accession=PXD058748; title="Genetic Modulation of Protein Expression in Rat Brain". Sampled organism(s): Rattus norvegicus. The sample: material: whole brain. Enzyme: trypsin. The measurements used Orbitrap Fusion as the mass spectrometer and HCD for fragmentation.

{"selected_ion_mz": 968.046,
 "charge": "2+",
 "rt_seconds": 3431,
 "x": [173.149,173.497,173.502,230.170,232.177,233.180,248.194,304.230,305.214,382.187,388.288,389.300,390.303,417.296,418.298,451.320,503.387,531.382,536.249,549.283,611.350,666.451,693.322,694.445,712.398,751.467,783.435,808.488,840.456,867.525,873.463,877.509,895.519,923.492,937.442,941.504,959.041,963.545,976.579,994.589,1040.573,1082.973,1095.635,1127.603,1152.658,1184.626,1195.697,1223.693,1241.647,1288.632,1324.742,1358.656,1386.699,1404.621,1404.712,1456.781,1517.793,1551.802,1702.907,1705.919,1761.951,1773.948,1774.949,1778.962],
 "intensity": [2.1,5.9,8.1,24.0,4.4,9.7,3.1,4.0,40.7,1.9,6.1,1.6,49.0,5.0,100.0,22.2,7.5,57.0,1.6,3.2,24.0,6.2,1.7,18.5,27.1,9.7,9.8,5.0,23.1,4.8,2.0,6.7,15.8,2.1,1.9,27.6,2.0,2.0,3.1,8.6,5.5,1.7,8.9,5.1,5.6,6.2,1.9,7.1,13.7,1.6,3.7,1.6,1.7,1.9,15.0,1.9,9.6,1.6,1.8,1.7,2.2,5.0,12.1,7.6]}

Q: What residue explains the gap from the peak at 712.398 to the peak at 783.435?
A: The observed gap, 71.037, agrees with the residue mass of alanine (A), 71.037.

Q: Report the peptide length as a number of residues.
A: Its length is 13 residues.

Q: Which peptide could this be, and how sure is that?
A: (tmtpro)-IIYGGSVTGATC(cam)K(tmtpro) 0.99

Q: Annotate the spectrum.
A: intact tag = 305.214 | a1 = 390.303 | b1 = 418.298 | y1 = 451.320 | a2 = 503.387 | b2 = 531.382 | y2 = 611.350 | a3 = 666.451 | b3 = 694.445 | y3 = 712.398 | b4 = 751.467 | y4 = 783.435 | b5 = 808.488 | y5 = 840.456 | a6 = 867.525 | b6-18 = 877.509 | b6 = 895.519 | y6-18 = 923.492 | y6 = 941.504 | prec-18(2+) = 959.041 | b7-18 = 976.579 | b7 = 994.589 | y7 = 1040.573 | b8 = 1095.635 | y8 = 1127.603 | b9 = 1152.658 | y9 = 1184.626 | a10 = 1195.697 | b10 = 1223.693 | y10 = 1241.647 | b11 = 1324.742 | y11-18 = 1386.699 | y11 = 1404.712 | y12 = 1517.793